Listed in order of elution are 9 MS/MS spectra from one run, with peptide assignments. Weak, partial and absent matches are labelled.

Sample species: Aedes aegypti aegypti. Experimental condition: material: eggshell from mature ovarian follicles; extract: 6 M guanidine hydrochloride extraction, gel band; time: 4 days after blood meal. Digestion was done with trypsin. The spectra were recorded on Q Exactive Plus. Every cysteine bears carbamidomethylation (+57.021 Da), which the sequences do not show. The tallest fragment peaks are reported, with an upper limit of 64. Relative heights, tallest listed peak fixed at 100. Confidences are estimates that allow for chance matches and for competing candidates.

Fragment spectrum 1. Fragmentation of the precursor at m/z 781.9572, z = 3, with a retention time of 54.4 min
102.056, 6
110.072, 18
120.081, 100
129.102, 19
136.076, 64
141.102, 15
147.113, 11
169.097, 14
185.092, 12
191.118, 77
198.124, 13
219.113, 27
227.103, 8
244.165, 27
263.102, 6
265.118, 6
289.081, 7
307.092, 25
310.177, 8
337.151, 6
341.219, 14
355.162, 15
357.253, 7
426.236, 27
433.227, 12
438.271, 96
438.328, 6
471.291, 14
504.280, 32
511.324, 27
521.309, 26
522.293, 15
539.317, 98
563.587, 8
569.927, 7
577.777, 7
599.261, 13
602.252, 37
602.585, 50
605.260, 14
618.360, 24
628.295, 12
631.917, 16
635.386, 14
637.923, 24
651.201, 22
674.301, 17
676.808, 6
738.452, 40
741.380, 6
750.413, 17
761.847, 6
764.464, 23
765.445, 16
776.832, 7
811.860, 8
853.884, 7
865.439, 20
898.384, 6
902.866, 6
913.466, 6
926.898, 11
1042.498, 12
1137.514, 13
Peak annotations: no ion series assigned
Match: none found
Observed mass: 2342.850 Da

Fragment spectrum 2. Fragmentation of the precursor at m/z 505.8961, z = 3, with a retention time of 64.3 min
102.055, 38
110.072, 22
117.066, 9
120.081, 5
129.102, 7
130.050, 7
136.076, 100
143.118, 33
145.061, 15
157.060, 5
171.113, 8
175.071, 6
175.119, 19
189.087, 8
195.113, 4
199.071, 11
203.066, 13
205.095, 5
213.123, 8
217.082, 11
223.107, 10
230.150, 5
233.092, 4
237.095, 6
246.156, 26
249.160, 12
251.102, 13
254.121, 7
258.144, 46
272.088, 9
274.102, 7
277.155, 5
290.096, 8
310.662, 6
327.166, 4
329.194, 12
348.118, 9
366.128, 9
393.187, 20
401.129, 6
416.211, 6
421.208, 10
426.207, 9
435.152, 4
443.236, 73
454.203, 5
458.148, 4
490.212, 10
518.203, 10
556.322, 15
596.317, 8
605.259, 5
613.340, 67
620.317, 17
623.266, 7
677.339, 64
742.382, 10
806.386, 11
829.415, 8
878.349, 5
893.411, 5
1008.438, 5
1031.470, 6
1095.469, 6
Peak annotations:
- 175.119: y1
- 246.156: y2
- 393.187: y3
- 254.121: y4(2+)
- 620.317: y5
- 310.662: y5(2+)
- 677.339: y6
- 806.386: y7
- 893.411: y8
- 1008.438: y9
- 1095.469: y10
- 145.061: b2
- 258.144: b3
- 421.208: b4
- 623.266: b6
- 329.194: y3-CH4SO
- 443.236: y4-CH4SO
- 490.212: y4-NH3
- 556.322: y5-CH4SO
- 613.340: y6-CH4SO
- 742.382: y7-CH4SO
- 829.415: y8-CH4SO
- 1031.470: y10-CH4SO
- 605.259: b6-H2O
- 878.349: b9-H2O
- 117.066: a2
- 230.150: a3
- 143.118: int GL-CO
- 171.113: int GL
- 175.071: int SD-CO
- 189.087: int SE-CO
- 199.071: int SE-H2O
- 203.066: int SD
- 217.082: int SE
- 223.107: int YS-CO
- 233.092: int YS-H2O
- 249.160: int LY-CO
- 251.102: int YS
- 272.088: int SDS-H2O
- 274.102: int SEG
- 277.155: int LY
- 290.096: int SDS
- 348.118: int YSD-H2O
- 366.128: int YSD
- 102.055: imm(E)
- 136.076: imm(Y)
Match: SGLYSDSEGLNM[Oxidation]AR (99%)
Calculated mass: 1514.6671 Da | Cleavages seen: 12 of 13 | Observed mass: 1514.666 Da

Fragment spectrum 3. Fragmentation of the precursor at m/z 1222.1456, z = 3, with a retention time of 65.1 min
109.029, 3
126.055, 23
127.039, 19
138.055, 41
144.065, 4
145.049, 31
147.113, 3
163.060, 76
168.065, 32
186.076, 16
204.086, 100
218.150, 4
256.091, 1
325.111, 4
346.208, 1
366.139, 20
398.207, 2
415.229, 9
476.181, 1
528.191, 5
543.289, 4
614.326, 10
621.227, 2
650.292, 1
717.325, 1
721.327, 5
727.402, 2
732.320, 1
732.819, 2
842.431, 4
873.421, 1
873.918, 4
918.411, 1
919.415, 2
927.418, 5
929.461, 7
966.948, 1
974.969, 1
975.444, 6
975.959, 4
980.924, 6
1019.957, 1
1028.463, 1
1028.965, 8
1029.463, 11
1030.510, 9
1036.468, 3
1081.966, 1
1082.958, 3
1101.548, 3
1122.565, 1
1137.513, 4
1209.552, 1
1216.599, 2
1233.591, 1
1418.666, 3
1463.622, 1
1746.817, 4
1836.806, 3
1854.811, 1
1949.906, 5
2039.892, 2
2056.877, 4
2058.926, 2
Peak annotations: no ion series assigned
Match: unknown
Observed mass: 3663.415 Da

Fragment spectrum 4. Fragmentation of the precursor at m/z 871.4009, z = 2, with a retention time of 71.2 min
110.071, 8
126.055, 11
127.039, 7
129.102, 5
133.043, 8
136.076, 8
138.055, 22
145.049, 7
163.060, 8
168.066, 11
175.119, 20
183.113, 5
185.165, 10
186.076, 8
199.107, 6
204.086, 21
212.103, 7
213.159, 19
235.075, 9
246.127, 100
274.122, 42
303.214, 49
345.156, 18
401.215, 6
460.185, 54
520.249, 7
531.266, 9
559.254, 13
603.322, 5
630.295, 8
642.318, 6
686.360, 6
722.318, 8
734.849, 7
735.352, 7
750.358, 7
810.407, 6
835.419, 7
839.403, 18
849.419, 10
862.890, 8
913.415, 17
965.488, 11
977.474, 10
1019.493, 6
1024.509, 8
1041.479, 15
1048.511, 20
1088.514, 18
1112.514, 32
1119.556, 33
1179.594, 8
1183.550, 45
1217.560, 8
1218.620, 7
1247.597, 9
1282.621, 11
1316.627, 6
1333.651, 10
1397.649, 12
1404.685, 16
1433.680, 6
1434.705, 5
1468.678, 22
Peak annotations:
- 175.119: y1
- 303.214: y2
- 603.322: y5
- 750.358: y6
- 913.415: y7
- 1041.479: y8
- 1112.514: y9
- 1183.550: y10
- 1282.621: y11
- 1397.649: y12
- 1468.678: y13
- 734.849: y13(2+)
- 274.122: b2
- 345.156: b3
- 460.185: b4
- 559.254: b5
- 630.295: b6
- 401.215: y3-NH3
- 686.360: y6-CH4SO
- 849.419: y7-CH4SO
- 977.474: y8-CH4SO
- 1048.511: y9-CH4SO
- 1119.556: y10-CH4SO
- 1218.620: y11-CH4SO
- 1333.651: y12-CH4SO
- 1404.685: y13-CH4SO
- 133.043: a1
- 246.127: a2
- 839.403: parent-CH4SO(2+)
- 862.890: parent-NH3(2+)
- 136.076: imm(Y)
- 735.352: y13(2+) 13C
Match: CIADVAAQYM[Oxidation]NADKR (99%)
Calculated mass: 1740.7923 Da | Cleavages seen: 11 of 14 | Observed mass: 1740.787 Da

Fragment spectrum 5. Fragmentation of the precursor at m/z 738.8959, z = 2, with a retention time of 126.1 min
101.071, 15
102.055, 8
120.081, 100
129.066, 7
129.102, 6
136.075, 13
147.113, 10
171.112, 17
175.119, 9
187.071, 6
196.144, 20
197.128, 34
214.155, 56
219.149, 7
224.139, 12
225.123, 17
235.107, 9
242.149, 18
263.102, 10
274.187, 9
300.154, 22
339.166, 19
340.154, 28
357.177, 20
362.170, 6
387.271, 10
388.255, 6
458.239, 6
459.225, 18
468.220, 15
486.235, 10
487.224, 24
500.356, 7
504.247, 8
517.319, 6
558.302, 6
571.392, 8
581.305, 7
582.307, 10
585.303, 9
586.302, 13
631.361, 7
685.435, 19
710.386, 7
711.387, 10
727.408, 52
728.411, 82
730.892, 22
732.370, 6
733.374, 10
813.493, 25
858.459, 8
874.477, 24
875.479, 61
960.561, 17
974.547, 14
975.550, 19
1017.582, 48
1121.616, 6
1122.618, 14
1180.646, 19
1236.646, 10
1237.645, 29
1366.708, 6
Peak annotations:
- 147.113: y1
- 388.255: y3
- 727.408: y6
- 874.477: y7
- 242.149: b2
- 357.177: b3
- 504.247: b4
- 129.102: y1-H2O
- 710.386: y6-NH3
- 224.139: b2-H2O
- 225.123: b2-NH3
- 339.166: b3-H2O
- 340.154: b3-NH3
- 486.235: b4-H2O
- 585.303: b5-H2O
- 732.370: b6-H2O
- 101.071: a1
- 214.155: a2
- 362.170: int DFV
- 458.239: int VFPN
- 468.220: int PNQQ
- 581.305: int PNQQL
- 120.081: imm(F)
Match: QLDFVFPNQQLK (99%)
Calculated mass: 1475.7773 Da | Cleavages seen: 7 of 11 | Observed mass: 1475.777 Da

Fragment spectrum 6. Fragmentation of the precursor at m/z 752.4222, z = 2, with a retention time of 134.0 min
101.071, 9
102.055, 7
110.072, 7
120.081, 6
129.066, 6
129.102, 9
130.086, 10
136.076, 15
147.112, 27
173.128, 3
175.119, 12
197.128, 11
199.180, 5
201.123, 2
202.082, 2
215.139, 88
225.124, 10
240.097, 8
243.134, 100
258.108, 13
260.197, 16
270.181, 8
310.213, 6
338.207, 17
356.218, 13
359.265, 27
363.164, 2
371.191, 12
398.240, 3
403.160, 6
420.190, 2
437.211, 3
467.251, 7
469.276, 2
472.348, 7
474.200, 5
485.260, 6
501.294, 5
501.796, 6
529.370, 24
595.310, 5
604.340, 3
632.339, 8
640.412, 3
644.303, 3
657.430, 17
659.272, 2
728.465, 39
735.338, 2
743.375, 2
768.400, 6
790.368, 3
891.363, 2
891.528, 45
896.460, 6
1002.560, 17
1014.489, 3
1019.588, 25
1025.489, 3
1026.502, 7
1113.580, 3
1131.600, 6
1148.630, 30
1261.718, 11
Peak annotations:
- 147.112: y1
- 260.197: y2
- 359.265: y3
- 472.348: y4
- 529.370: y5
- 657.430: y6
- 728.465: y7
- 891.528: y8
- 1019.588: y9
- 1148.630: y10
- 1261.718: y11
- 243.134: b2
- 356.218: b3
- 485.260: b4
- 129.102: y1-H2O
- 130.086: y1-NH3
- 1002.560: y9-NH3
- 1131.600: y10-NH3
- 225.124: b2-H2O
- 338.207: b3-H2O
- 467.251: b4-H2O
- 595.310: b5-H2O
- 1014.489: b9-H2O
- 102.055: a1
- 215.139: a2
- 240.097: int EQ-H2O
- 258.108: int EQ
- 270.181: int GIV
- 363.164: int QYA
- 371.191: int LEQ
- 398.240: int QGIV
- 420.190: int YAQG
- 101.071: imm(Q)
- 136.076: imm(Y)
Match: ELLEQYAQGIVIK (99%)
Calculated mass: 1502.8344 Da | Cleavages seen: 11 of 12 | Observed mass: 1502.830 Da

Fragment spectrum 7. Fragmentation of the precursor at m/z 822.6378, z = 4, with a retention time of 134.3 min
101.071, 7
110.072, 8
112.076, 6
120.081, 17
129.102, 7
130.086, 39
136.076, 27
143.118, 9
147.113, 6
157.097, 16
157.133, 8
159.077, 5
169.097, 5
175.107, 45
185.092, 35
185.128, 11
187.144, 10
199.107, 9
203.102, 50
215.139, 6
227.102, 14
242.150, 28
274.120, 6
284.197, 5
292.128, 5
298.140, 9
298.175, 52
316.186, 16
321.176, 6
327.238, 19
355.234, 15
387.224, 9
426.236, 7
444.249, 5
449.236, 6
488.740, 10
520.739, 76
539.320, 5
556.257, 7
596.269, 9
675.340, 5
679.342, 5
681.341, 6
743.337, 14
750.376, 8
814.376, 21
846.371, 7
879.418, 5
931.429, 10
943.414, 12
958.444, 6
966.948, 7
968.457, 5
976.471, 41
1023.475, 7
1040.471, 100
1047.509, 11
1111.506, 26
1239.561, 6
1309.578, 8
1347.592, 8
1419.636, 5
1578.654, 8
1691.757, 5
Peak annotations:
- 147.113: y1
- 321.176: y3
- 449.236: y4
- 596.269: y5
- 743.337: y6
- 814.376: y7
- 943.414: y8
- 1040.471: y9
- 520.739: y9(2+)
- 1111.506: y10
- 556.257: y10(2+)
- 1239.561: y11
- 203.102: b2
- 316.186: b3
- 387.224: b4
- 444.249: b5
- 129.102: y1-H2O
- 130.086: y1-NH3
- 679.342: y6-CH4SO
- 750.376: y7-CH4SO
- 879.418: y8-CH4SO
- 976.471: y9-CH4SO
- 488.740: y9-CH4SO(2+)
- 1047.509: y10-CH4SO
- 185.092: b2-H2O
- 298.175: b3-H2O
- 426.236: b5-H2O
- 539.320: b6-H2O
- 175.107: a2
- 157.133: int LA-CO
- 169.097: int AP
- 185.128: int LA
- 187.144: int TL-CO
- 199.107: int PE-CO
- 215.139: int TL
- 227.102: int PE
- 242.150: int LAG
- 274.120: int IC
- 284.197: int GII
- 292.128: int YQ
- 298.140: int APE
- 355.234: int LAGI
- 101.071: imm(Q)
- 110.072: imm(H)
- 120.081: imm(F)
- 136.076: imm(Y)
Match: TTLAGIICANVDHKEDFYQAPEAFM[Oxidation]QSSK (99%)
Calculated mass: 3286.5275 Da | Cleavages seen: 14 of 28 | Observed mass: 3286.522 Da

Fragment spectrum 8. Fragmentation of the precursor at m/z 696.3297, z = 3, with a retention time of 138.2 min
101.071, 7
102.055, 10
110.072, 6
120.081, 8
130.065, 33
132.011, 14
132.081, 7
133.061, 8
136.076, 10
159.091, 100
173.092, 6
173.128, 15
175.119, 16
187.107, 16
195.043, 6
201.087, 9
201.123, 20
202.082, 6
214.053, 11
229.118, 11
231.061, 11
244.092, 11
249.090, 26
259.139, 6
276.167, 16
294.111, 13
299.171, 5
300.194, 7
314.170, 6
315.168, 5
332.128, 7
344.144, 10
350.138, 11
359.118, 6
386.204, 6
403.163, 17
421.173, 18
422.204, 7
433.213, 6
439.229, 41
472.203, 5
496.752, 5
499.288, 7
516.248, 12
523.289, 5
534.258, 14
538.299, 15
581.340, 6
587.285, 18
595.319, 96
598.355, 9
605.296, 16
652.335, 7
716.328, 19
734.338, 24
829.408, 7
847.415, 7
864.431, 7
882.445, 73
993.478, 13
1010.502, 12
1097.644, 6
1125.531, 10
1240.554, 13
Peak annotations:
- 175.119: y1
- 276.167: y2
- 439.229: y3
- 538.299: y4
- 595.319: y5
- 882.445: y7
- 1010.502: y8
- 1125.531: y9
- 1240.554: y10
- 249.090: b2
- 350.138: b3
- 421.173: b4
- 534.258: b5
- 605.296: b6
- 734.338: b7
- 847.415: b8
- 259.139: y2-NH3
- 422.204: y3-NH3
- 864.431: y7-H2O
- 433.213: y7-NH3(2+)
- 496.752: y8-H2O(2+)
- 332.128: b3-H2O
- 403.163: b4-H2O
- 516.248: b5-H2O
- 587.285: b6-H2O
- 716.328: b7-H2O
- 829.408: b8-H2O
- 173.092: int TA
- 201.087: int AE
- 201.123: int LD-CO
- 229.118: int LD
- 231.061: int DD
- 244.092: int DQ
- 314.170: int LAE
- 344.144: int LDD
- 359.118: int DDQ
- 472.203: int LDDQ
- 101.071: imm(Q)
- 102.055: imm(E)
- 136.076: imm(Y)
- 159.091: imm(W)
Match: TM[Oxidation]TALAELDDQWTGVYTR (99%)
Calculated mass: 2085.9677 Da | Cleavages seen: 15 of 17 | Observed mass: 2085.967 Da

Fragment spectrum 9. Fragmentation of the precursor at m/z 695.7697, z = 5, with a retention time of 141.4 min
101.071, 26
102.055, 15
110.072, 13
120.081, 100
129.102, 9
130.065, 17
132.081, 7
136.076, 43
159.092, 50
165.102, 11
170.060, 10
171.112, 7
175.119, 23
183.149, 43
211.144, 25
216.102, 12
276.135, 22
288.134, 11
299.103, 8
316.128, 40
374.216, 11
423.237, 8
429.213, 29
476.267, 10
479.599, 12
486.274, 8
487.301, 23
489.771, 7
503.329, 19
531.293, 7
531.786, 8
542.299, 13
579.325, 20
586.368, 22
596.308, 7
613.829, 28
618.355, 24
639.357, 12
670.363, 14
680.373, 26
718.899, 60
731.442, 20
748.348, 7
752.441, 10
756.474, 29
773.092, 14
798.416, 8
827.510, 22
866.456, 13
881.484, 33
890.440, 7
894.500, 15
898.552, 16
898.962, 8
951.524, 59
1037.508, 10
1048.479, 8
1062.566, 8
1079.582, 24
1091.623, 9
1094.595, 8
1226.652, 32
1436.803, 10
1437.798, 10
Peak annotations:
- 175.119: y1
- 503.329: y4
- 618.355: y5
- 731.442: y6
- 894.500: y7
- 951.524: y8
- 476.267: y8(2+)
- 1079.582: y9
- 1226.652: y10
- 613.829: y10(2+)
- 1436.803: y12
- 718.899: y12(2+)
- 479.599: y12(3+)
- 773.092: y20(3+)
- 316.128: b2
- 429.213: b3
- 542.299: b4
- 670.363: b5
- 798.416: b6
- 898.962: b15(2+)
- 1062.566: y9-NH3
- 531.293: y9-H2O(2+)
- 531.786: y9-NH3(2+)
- 890.440: b15-NH3(2+)
- 288.134: a2
- 183.149: int PI-CO
- 211.144: int PI
- 276.135: int FQ
- 486.274: int PIFQ
- 101.071: imm(Q)
- 102.055: imm(E)
- 120.081: imm(F)
- 136.076: imm(Y)
- 159.092: imm(W)
- 1437.798: y12 13C
Match: WELLQQM[Oxidation]NVGTRPINLEPIFQGYIDSLKR (99%)
Calculated mass: 3473.8129 Da | Cleavages seen: 16 of 28 | Observed mass: 3473.812 Da